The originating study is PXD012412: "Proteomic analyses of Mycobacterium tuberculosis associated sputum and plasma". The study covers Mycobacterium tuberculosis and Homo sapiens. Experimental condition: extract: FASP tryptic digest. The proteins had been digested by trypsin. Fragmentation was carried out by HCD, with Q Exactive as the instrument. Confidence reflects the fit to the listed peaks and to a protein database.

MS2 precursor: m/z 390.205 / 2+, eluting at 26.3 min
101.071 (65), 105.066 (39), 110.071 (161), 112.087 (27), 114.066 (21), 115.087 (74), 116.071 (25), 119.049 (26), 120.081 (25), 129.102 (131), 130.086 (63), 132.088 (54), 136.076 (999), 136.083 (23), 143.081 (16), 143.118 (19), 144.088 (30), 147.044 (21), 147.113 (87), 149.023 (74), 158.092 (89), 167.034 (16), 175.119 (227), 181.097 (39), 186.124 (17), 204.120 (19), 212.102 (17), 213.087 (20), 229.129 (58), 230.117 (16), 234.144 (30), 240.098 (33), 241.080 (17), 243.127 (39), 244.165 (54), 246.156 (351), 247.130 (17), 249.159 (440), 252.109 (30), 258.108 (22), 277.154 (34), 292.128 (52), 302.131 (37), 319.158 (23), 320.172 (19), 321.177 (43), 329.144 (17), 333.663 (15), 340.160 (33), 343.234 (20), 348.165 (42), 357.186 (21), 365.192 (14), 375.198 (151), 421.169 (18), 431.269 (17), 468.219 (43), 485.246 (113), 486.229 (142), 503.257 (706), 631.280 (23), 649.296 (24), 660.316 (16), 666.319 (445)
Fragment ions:
* 112.087 = Imm-R-NH3
* 136.076 = Imm-Y
* 158.092 = y_1-NH3
* 175.119 = y_1
* 229.129 = y_2-NH3
* 240.098 = internal-GAE-H2O
* 243.127 = y_5-H2O 2+
* 246.156 = y_2
* 249.159 = a_2
* 258.108 = internal-GAE
* 277.154 = b_2
* 292.128 = internal-YGA
* 329.144 = internal-GAEA
* 333.663 = y_6 2+
* 357.186 = y_3-H2O
* 375.198 = y_3
* 421.169 = internal-YGAE
* 485.246 = y_5-H2O
* 486.229 = y_5-NH3
* 503.257 = y_5
* 649.296 = y_6-NH3
* 666.319 = y_6
Plausible peptides:
  IYGAEAR (confidence 85%)
  IYEGAAR (confidence 10%)
The fragments do not clearly separate these candidates.
Chemical formula: C34H54N10O11
Theoretical neutral mass: 778.3974 Da
From protein: Succinate dehydrogenase [ubiquinone] flavoprotein subunit, mitochondrial (SDHA, P31040)
Residues: 579-585
Organism: Homo sapiens
Specificity: one end was not made by the enzyme
Order taken from the database: G3-A4